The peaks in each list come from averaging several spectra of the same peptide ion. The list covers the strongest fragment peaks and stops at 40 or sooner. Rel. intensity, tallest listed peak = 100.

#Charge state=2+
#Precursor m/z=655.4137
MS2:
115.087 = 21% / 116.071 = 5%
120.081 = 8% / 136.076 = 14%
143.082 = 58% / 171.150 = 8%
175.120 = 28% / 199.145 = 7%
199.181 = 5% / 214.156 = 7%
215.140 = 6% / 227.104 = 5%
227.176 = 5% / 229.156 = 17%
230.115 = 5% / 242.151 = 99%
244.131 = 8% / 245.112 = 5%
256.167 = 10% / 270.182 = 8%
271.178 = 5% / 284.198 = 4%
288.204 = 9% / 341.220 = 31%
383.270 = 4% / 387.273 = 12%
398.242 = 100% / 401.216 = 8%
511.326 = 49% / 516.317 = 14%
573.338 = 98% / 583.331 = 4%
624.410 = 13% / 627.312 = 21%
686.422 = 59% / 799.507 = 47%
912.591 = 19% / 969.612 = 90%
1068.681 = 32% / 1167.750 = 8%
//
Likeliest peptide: [Carbamyl]-VVVGLLLGEVIR
Match confidence: near certain
Modifications: carbamylation on the N-terminus
Elemental formula: C60H108N16O16
Matched intensity: 89%
Bonds covered: 11 of 11
From protein: Trigger factor (tig, P0A850)
Location: 345-356
Protein's organism: Escherichia coli
Stretches of unproven order: none
Marked peaks: {"y1": 175.120, "y2": 288.204, "y3": 387.273, "y4": 516.317, "y5": 573.338, "y6": 686.422, "y7": 799.507, "y8": 912.591, "y9": 969.612, "y10": 1068.681, "y11": 1167.750, "b1": 143.082, "b2": 242.151, "b3": 341.220, "b4": 398.242, "b5": 511.326, "b6": 624.410, "y2-NH3": 271.178, "a1": 115.087, "a2": 214.156, "VV-CO internal": 171.150, "VV internal": 199.145, "LL-CO internal": 199.181, "LL internal": 227.176, "VVG internal": 256.167, "VGL internal": 270.182, "GLL internal": 284.198, "VGLL internal": 383.270}

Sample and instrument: Species of origin: Escherichia coli. Acquired with HCD fragmentation.